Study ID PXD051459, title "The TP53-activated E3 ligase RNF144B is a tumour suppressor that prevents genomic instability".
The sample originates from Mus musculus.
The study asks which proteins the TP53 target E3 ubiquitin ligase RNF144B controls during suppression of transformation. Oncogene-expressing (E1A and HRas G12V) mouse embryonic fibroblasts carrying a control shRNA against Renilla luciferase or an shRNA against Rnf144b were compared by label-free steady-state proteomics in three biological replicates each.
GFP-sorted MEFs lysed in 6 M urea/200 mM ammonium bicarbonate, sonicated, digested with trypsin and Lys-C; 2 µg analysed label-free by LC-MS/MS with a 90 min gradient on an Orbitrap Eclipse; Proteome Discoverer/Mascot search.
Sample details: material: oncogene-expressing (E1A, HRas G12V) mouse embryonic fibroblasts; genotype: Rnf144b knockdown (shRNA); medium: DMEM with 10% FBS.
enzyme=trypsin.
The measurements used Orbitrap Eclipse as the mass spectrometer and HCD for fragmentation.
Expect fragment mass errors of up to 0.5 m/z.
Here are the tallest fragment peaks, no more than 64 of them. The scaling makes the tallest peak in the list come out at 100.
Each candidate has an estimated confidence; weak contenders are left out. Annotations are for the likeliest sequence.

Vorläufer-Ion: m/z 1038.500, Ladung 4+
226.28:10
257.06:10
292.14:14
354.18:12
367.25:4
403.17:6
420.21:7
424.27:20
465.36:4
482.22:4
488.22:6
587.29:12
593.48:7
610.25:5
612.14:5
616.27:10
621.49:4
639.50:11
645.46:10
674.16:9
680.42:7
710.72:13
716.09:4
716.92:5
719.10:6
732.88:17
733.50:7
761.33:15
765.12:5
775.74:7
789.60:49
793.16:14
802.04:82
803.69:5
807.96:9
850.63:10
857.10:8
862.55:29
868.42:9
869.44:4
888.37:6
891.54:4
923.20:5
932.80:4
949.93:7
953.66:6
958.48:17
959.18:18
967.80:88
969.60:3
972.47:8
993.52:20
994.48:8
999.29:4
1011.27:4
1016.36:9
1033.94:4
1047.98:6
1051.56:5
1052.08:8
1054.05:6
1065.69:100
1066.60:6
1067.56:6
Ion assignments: 367.25 [y3] | 424.27 [y4] | 587.29 [y5] | 761.33 [y7] | 862.55 [y8] | 993.52 [y9] | 802.04 [y14^2] | 868.42 [b7] | 732.88 [b12^2] | 789.60 [b13^2] | 967.80 [b17^2] | 1016.36 [b18^2] | 1065.69 [b19^2] | 710.72 [b19^3] | 807.96 [b21^3] | 850.63 [b22^3] | 292.14 [y2-H2O] | 869.44 [b7 M+1] | 994.48 [y9 M+1]
Leading candidate: RPTEQQQPQPHHIPTSAPVYQQPQQQQMTSSYGGYK
Posterior probability: 0.99
Mods: none; Monoisotopic mass: 4149.9715 Da; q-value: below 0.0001; Protein's organism: Mus musculus; Precursor neutral mass: 4149.971 Da